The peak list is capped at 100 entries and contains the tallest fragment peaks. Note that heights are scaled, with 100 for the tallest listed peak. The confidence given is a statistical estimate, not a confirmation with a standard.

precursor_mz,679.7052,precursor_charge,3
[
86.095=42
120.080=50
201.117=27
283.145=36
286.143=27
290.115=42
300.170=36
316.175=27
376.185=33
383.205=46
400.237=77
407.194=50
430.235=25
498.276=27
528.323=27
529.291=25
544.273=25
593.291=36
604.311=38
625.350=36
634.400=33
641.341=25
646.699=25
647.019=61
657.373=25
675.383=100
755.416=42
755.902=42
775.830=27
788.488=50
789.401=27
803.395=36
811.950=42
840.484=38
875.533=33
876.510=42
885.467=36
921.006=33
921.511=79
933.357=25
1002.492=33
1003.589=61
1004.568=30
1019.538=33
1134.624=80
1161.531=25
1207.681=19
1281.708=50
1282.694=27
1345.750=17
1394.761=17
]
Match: VPAFLDLFMQSLFKPGAR
How sure: very high
Competing matches: none
Calculated monoisotopic mass: 2036.0917 Da; Precursor error: +1.0 ppm; Bonds covered: 12 of 17; Protein's organism: Homo sapiens; Stretches of unproven order: V1-P2, F13-K14, P15-R18
What each peak is: y4 400.237, y6 675.383, y7 788.488, y8 875.533, y9 1003.589, y10 1134.624, y11 1281.708, y11^2+ 641.341, y12 1394.761, y13^2+ 755.416, y14^2+ 811.950, y15^2+ 885.467, y16^2+ 921.006, b5 528.323, y4-NH3 383.205, b6-H2O 625.350, imm(L/I) 86.095, imm(F) 120.080

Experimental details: Sample organism: Homo sapiens. Recorded for this sample: material: induced pluripotent stem cells; strain: 32R1-P32. Proteins were proteolysed with trypsin. The experiment used TripleTOF 5600 as its mass spectrometer.